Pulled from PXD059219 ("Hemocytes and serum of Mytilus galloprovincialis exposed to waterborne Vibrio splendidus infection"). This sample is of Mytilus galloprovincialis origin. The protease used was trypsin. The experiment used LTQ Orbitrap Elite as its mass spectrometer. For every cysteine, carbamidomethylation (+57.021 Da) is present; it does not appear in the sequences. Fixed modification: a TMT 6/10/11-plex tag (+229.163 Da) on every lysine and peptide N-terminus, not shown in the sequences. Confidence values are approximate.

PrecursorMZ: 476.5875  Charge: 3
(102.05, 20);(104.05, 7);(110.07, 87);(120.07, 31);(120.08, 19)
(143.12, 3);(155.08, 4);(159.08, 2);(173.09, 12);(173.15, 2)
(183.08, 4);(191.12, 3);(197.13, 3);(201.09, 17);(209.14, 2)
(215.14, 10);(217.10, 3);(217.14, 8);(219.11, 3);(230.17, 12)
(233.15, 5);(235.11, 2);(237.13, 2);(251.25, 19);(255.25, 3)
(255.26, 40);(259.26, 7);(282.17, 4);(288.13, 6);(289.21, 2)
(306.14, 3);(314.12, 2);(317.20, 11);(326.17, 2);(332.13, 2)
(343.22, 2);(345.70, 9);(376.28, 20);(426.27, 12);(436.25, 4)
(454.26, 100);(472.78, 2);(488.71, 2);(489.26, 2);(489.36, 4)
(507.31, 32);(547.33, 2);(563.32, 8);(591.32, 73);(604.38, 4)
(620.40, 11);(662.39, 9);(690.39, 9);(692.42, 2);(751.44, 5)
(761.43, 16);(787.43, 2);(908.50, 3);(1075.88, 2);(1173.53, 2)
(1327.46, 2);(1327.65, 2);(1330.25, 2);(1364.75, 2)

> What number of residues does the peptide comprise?
The peptide is 11 residues long.

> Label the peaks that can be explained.
102.05 -> y1-H2O; 110.07 -> Imm-H; 120.07 -> y1; 120.08 -> Imm-F; 159.08 -> int SA; 173.09 -> int AE-CO; 183.08 -> int AE-H2O; 191.12 -> int AF-CO; 201.09 -> int AE; 209.14 -> int HV-CO; 215.14 -> y2-H2O; 217.10 -> int FS-H2O; 219.11 -> int AF; 230.17 -> intact tag; 233.15 -> y2; 235.11 -> int FS; 237.13 -> int HV; 288.13 -> int AFS-H2O; 289.21 -> a1; 306.14 -> int AFS; 317.20 -> b1; 345.70 -> b4++; 426.27 -> a2; 436.25 -> b2-H2O; 454.26 -> b2; 489.26 -> b7-H2O++; 563.32 -> a3; 591.32 -> b3; 662.39 -> a4; 690.39 -> b4; 761.43 -> b5; 908.50 -> b6

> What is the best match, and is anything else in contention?
1. SHHVAFSAELT (almost certain, 99%)

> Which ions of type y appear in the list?
y1 and y2.

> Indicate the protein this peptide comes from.
C1q domain-containing protein (MGAL_10B028338, A0A8B6BQU4), residues 104 to 114; the same sequence is also encoded elsewhere (other genes: 4).

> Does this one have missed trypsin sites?
No site was missed.

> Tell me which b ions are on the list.
b1, b2, b3, b4, b5 and b6.